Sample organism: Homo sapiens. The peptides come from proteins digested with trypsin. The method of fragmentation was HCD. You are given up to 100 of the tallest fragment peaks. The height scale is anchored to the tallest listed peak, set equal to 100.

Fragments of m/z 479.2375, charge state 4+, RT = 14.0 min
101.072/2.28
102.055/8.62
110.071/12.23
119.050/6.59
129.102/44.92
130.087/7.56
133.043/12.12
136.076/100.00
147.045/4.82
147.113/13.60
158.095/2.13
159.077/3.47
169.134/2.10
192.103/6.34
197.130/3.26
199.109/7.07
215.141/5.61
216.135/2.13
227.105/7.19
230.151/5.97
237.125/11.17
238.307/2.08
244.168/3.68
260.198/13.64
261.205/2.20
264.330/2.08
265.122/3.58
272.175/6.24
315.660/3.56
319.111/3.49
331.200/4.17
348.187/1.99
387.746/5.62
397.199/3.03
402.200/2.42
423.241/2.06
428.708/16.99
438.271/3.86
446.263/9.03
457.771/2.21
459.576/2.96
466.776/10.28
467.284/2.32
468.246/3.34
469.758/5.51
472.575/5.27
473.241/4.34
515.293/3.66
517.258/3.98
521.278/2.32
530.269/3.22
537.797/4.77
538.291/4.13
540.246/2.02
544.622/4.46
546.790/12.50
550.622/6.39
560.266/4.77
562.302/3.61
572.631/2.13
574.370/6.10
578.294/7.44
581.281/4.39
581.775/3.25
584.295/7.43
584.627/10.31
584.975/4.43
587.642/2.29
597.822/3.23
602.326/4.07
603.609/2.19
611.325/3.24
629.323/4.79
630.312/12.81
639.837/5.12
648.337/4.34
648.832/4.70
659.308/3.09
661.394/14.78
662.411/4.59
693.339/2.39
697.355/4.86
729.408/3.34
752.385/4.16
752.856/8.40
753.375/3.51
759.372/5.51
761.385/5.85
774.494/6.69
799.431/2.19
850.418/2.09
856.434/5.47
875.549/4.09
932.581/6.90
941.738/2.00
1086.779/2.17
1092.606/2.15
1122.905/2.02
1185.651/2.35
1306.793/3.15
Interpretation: YTKQDGEC[+57.0215]GTLSKGELK - 0.99
Mods: carbamidomethylation on C8
Chemical formula: C80H132N22O30S
Calculated monoisotopic mass: 1912.9200 Da
Mass error: +0.4 ppm
Share of listed intensity explained: 53%
Cleavages seen: 14 of 16
From protein: Filaggrin-2 (FLG2, Q5D862)
Order not fixed by the main ion series: K3-Q4, G14-E15
Ions assigned: 147.113 is y1 | 260.198 is y2 | 446.263 is y4 | 574.370 is y5 | 661.394 is y6 | 331.200 is y6^2 | 387.746 is y7^2 | 438.271 is y8^2 | 466.776 is y9^2 | 546.790 is y10^2 | 611.325 is y11^2 | 639.837 is y12^2 | 550.622 is y15^3 | 584.295 is y16^3 | 265.122 is b2 | 521.278 is b4 | 129.102 is y1-H2O | 130.087 is y1-NH3 | 457.771 is y9-H2O^2 | 537.797 is y10-H2O^2 | 752.856 is y14-NH3^2 | 237.125 is a2 | 319.111 is C[+57.0215]GT internal | 402.200 is SKGE internal | 473.241 is TKQD internal | 101.072 is imm Q | 102.055 is imm E | 133.043 is imm C(cam) | 136.076 is imm Y | 584.627 is y16^3 iso1